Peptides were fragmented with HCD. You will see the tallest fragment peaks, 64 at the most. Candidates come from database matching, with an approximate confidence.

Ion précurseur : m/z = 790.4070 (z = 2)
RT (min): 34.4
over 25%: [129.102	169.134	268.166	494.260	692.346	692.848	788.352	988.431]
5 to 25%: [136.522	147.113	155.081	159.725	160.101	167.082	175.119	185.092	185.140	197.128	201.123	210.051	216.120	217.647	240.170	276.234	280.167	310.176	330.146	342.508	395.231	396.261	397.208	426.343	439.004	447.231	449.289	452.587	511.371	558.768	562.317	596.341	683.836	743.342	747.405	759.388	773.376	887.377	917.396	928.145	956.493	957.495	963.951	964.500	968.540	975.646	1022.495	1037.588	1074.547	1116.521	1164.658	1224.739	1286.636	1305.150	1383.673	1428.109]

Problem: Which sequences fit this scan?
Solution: PVPGIKAEPDESNAR [almost certain]

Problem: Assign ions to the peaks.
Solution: 155.081 = internal PG, 169.134 = a2, 175.119 = y1, 197.128 = b2, 268.166 = internal PGI, 396.261 = internal PGIK, 447.231 = y4, 494.260 = b10-NH3++, 558.768 = y10++, 596.341 = internal PGIKAE, 683.836 = y13-NH3++, 692.346 = y13++, 692.848 = y13++ isotope, 788.352 = y7, 917.396 = y8, 988.431 = y9, 1116.521 = y10, 1286.636 = y12, 1383.673 = y13

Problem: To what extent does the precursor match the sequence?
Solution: Theory gives m/z 790.4074; the error is then -0.5 ppm.

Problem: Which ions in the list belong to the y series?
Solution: y1, y4, y7, y8, y9, y10, y12 and y13.

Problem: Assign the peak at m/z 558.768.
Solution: The ion at m/z 558.768 is y10++, corresponding to the last 10 residues (KAEPDESNAR), charge 2+.

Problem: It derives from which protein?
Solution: Ubiquitin-conjugating enzyme E2 N (UBE2N, P61088), residues 19 to 33; it is shared, with other genes numbering 1.